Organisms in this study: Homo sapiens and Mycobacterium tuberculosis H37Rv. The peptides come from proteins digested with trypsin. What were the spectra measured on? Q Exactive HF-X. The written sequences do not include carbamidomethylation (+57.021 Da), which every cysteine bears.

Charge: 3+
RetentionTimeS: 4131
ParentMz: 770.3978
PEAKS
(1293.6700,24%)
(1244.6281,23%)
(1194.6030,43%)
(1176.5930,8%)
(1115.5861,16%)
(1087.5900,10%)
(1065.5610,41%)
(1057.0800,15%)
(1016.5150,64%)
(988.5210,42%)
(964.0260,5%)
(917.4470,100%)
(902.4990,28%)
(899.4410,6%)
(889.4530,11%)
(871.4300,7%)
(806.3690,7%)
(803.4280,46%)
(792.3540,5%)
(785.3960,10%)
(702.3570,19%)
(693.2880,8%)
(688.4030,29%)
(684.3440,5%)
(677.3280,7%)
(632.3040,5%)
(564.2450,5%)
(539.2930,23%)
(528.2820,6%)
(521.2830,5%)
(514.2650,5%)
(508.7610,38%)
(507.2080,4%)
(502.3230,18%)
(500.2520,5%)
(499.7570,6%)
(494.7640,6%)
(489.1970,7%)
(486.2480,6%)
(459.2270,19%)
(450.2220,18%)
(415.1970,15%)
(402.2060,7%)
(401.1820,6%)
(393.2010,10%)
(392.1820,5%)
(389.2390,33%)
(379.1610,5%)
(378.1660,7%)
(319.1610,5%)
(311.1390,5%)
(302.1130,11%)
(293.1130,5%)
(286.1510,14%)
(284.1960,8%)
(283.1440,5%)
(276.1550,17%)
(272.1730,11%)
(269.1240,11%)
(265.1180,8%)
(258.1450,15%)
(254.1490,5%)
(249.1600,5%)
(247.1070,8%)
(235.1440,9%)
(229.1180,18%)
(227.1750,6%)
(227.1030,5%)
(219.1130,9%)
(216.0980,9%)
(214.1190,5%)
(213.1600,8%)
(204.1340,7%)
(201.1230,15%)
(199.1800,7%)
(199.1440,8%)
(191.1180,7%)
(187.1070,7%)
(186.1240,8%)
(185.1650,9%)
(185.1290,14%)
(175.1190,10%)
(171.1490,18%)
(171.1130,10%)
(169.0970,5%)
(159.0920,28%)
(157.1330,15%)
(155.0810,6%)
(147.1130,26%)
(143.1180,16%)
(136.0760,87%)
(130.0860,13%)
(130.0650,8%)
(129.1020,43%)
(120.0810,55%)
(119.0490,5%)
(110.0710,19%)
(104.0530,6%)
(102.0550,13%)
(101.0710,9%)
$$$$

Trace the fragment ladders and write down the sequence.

At charge 3+, a precursor m/z of 770.3978 gives a neutral mass of 2308.172 Da.

y-ion series, C-terminus onward, starting at 19.018 (water plus a proton):
y1 147.1130: +128.0952 = K
y2 276.1550: +129.0420 = E
y3 389.2390: +113.0840 = L/I
y4 502.3230: +113.0840 = L/I
y5 688.4030: +186.0800 = W
y6 803.4280: +115.0250 = D
y7 902.4990: +99.0710 = V
y8 1065.5610: +163.0620 = Y
y9 1194.6030: +129.0420 = E
y10 1293.6700: +99.0670 = V
From: last y ion; to: whole peptide (MH+); difference: 1015.51 = a gap, not read here

b ions: N-terminus first, starting mass one proton (1.007):
b2 286.1510: +285.1437 = a gap, perhaps E + R, or V + W
b? 539.2930: +253.1420 = a gap, perhaps P + R
b? 702.3570: +163.0640 = Y
b? 917.4470: +215.0900 = a gap, perhaps N + T, or Q + S
b? 1016.5150: +99.0680 = V
b? 1115.5861: +99.0711 = V
b? 1244.6281: +129.0420 = E

Partial sequence: (285.1437 Da)(253.1420 Da)Y(215.0900 Da)VVEYVDWLLEK. L stands for leucine or isoleucine, which have the same mass.

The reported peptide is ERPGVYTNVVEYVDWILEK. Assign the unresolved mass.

285.1437 Da is ER, whose residues add up to 285.144.
253.1420 Da is PGV, whose residues add up to 253.143.
215.0900 Da is TN, whose residues add up to 215.091.
Whole peptide: calculated 2308.174 Da, measured 2308.172.

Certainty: confident, 99%
Ion assignments:
102.0550 → a1+
129.1020 → y1-H2O+
130.0860 → y1-NH3+
136.0760 → imm(Y)
147.1130 → y1+
155.0810 → internal PG
159.0920 → imm(W)
171.1490 → internal VV-CO
186.1240 → internal NV-CO
199.1440 → internal VV
199.1800 → internal IL-CO
201.1230 → internal VE-CO
214.1190 → internal NV
216.0980 → internal TN
227.1750 → internal IL
229.1180 → internal VE
247.1070 → internal YT-H2O
254.1490 → internal PGV
258.1450 → y2-H2O+
265.1180 → internal YT
269.1240 → b2-NH3+
276.1550 → y2+
286.1510 → b2+
293.1130 → internal EY
302.1130 → internal DW
378.1660 → internal YVD
379.1610 → internal YTN
389.2390 → y3+
392.1820 → internal VEY
393.2010 → b7-H2O++
401.1820 → internal VDW
402.2060 → b7++
415.1970 → internal DWI
450.2220 → b8-H2O++
459.2270 → b8++
499.7570 → b9-H2O++
500.2520 → b9-NH3++
502.3230 → y4+
507.2080 → internal EYVD
508.7610 → b9++
514.2650 → internal VDWI
521.2830 → b5-H2O+
528.2820 → internal DWIL
539.2930 → b5+
564.2450 → internal YVDW
632.3040 → internal PGVYTN
684.3440 → b6-H2O+
688.4030 → y5+
702.3570 → b6+
785.3960 → b7-H2O+
803.4280 → y6+
889.4530 → a8+
899.4410 → b8-H2O+
902.4990 → y7+
917.4470 → b8+
988.5210 → a9+
1016.5150 → b9+
1065.5610 → y8+
1087.5900 → a10+
1115.5861 → b10+
1176.5930 → y9-H2O+
1194.6030 → y9+
1244.6281 → b11+
1293.6700 → y10+